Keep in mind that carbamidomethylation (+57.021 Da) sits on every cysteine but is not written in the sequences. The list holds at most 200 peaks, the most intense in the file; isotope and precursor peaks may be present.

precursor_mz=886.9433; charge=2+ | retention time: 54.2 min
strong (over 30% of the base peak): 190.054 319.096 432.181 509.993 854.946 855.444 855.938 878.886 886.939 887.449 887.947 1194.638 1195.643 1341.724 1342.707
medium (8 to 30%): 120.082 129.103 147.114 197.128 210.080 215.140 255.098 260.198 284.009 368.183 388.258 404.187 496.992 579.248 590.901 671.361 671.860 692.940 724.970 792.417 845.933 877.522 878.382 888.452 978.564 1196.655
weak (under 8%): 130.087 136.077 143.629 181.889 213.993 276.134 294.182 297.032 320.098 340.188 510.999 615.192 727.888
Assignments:
m/z 147.114: y1
m/z 260.198: y2
m/z 388.258: y3
m/z 877.522: y7
m/z 978.564: y8
m/z 1194.638: y10
m/z 1341.724: y11
m/z 671.361: y11^2+
m/z 727.888: y12^2+
m/z 792.417: y13^2+
m/z 190.054: b1
m/z 319.096: b2
m/z 432.181: b3
m/z 579.248: b4
m/z 129.103: y1-H2O
m/z 130.087: y1-NH3
m/z 255.098: b2-CH4SO
m/z 368.183: b3-CH4SO
m/z 404.187: a3
m/z 854.946: precursor-CH4SO^2+
m/z 276.134: int(FQ)
m/z 120.082: imm. F
m/z 320.098: b2 isotope
m/z 671.860: y11^2+ isotope
m/z 855.444: precursor-CH4SO^2+ isotope
m/z 855.938: precursor-CH4SO^2+ 2nd isotope
m/z 1195.643: y10 isotope
m/z 1196.655: y10 2nd isotope
What it could be:
#1 (ac)-M(ox)EIFSETKDVFQLK	almost certain, 99%
Modified residues: acetylation on the N-terminus and oxidation on M1
Calculated monoisotopic mass: 1771.8702 Da
Intensity explained: 60%
Backbone bonds with an ion: 9 of 13
Species: Homo sapiens
Measured neutral mass: 1771.872 Da

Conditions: The sample was taken from Homo sapiens. Dissociation method: HCD.